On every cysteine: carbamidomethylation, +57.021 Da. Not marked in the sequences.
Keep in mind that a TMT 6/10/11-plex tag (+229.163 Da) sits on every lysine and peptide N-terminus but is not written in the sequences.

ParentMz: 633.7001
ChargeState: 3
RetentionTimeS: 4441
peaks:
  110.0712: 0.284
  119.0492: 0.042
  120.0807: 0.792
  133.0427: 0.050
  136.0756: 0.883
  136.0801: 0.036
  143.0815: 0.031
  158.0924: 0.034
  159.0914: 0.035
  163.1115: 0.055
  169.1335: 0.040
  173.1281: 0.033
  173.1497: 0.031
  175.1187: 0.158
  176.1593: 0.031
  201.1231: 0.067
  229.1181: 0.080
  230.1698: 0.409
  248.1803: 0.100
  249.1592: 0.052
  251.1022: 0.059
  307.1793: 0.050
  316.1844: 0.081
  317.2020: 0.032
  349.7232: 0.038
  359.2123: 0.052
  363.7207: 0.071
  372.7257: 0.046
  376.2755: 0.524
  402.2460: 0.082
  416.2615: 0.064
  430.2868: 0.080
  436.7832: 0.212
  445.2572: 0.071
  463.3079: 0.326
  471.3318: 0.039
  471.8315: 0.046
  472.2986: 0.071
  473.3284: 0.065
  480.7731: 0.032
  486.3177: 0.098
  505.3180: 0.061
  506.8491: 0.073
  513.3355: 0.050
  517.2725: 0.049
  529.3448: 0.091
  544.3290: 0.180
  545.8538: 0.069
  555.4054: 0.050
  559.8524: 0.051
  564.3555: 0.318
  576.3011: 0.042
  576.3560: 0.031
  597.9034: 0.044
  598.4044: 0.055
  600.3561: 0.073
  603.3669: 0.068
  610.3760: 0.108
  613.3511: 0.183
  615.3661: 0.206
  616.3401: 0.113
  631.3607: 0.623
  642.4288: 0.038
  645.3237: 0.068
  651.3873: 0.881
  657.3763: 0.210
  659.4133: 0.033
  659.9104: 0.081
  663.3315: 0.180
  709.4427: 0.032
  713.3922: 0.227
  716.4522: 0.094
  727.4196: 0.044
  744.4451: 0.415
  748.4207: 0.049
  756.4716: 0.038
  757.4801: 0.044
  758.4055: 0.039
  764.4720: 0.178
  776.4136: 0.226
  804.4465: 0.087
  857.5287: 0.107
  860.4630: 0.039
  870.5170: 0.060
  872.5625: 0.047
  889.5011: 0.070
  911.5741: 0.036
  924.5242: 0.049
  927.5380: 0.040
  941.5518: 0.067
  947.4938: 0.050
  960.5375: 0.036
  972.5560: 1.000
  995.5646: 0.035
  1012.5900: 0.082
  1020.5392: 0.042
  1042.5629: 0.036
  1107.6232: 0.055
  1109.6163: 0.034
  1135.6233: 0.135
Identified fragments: 376.2755 (y1 +K), 463.3079 (y2 +S), 564.3555 (y3 +T), 651.3873 (y4 +S), 764.4720 (y5 +I), 927.5380 (y6 +Y), 1042.5629 (y7 +D), 317.2020 (b1 +S), 430.2868 (b2 +I), 544.3290 (b3 +N), 631.3607 (b4 +S), 744.4451 (b5 +I), 857.5287 (b6 +L), 972.5560 (b7 +D), 1135.6233 (b8 +Y), 613.3511 (b4-H2O), 727.4196 (b5-NH3), 603.3669 (a4), 716.4522 (a5), 1107.6232 (a8), 173.1281 (internal SI-CO), 201.1231 (internal SI), 229.1181 (internal LD), 136.0756 (imm Y), 230.1698 (whole tag)
Proposed peptide: SINSILDYISTSK (secure, 99%)
Modifications: only the fixed ones | Chemical formula: C79[13C]8H145N17[15N]2O27 | Precursor error: +1.0 ppm | Share of listed intensity explained: 53% | Cleavages seen: 12 of 12 | Species: Mus musculus | Stretches of unproven order: none

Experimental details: This one is from Mus musculus. Sample details: strain: C57BL/6N; sex: male and female mixed in TMT set. The sample was digested using trypsin. MS instrument: Orbitrap Exploris 240 | fragmentation: HCD.